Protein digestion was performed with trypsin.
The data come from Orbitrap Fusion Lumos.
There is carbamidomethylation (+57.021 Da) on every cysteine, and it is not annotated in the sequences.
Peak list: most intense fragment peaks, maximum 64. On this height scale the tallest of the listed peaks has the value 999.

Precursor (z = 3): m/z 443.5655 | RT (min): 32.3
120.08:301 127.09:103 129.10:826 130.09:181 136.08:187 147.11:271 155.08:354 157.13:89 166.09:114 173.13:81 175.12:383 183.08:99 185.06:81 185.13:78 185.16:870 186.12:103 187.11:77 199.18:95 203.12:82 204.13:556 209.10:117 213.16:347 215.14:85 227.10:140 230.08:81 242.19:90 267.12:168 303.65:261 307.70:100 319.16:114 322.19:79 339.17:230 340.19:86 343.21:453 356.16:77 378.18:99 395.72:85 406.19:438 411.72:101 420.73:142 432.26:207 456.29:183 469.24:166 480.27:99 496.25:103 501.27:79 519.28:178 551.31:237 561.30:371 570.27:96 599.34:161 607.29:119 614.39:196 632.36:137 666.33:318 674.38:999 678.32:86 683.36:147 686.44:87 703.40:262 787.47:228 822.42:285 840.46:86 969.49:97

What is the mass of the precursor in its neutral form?
Applying (m/z − 1.00728) × 3 yields 1327.675 Da.

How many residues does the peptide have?
It has 12 residues.

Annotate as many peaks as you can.
- 175.12: y1 +R
- 343.21: y3 +PA
- 480.27: y4 +H
- 551.31: y5 +A
- 666.33: y6 +D
- 822.42: y8 +GV
- 411.72: y8(2+)
- 969.49: y9 +F
- 213.16: b2 +LV
- 185.16: a2
- 120.08: immonium F

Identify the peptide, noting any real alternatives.
1) LVM[+15.9949]FGVDAHPAR (prob. 99%)

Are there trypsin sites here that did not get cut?
Count: 0.

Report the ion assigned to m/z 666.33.
The ion at m/z 666.33 is y6, corresponding to the last 6 residues (DAHPAR), charge 1+.